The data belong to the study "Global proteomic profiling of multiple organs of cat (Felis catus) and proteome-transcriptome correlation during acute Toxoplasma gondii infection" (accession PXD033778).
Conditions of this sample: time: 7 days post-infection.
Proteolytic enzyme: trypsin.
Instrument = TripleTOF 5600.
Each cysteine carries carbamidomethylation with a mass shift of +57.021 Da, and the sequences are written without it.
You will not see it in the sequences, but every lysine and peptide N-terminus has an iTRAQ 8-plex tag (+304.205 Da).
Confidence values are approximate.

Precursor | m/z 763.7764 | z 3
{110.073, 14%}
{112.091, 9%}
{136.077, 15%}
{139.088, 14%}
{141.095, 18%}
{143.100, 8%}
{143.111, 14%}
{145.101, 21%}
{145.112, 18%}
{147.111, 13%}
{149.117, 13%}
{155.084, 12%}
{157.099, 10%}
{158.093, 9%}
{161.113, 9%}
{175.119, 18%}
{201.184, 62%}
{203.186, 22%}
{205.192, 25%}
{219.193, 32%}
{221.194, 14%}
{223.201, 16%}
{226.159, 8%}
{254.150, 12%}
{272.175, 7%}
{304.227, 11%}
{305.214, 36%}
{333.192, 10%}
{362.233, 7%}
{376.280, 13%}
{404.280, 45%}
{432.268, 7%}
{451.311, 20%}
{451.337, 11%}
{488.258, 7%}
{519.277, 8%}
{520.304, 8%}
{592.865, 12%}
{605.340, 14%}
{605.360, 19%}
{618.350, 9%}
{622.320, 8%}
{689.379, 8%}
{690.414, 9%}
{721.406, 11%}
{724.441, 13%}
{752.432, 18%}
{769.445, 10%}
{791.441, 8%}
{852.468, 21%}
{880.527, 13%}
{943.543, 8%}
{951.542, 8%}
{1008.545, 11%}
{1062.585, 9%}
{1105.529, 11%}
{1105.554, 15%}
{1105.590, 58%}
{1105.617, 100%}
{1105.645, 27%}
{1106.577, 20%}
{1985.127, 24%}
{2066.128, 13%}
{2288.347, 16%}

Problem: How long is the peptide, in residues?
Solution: Peptide length = 16 residues.

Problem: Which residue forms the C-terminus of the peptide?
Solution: Arginine, written R.

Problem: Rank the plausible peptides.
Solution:
#1 VSNFKPGVYAVSVTGR (99%)

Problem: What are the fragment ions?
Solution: y1 +R (175.119), y3 +TG (333.192), y6 +VSV (618.350), y8 +YA (852.468), y9 +V (951.542), y10 +G (1008.545), y11 +P (1105.590), y12²⁺ +K (769.445), y15²⁺ +SNF (943.543), b1 +V (404.280), b3 +SN (605.360), b4 +F (752.432), b5²⁺ +K (592.865), y1-NH3 (158.093), a1 (376.280), internal PGV (254.150), Y immonium (136.077), whole tag (305.214)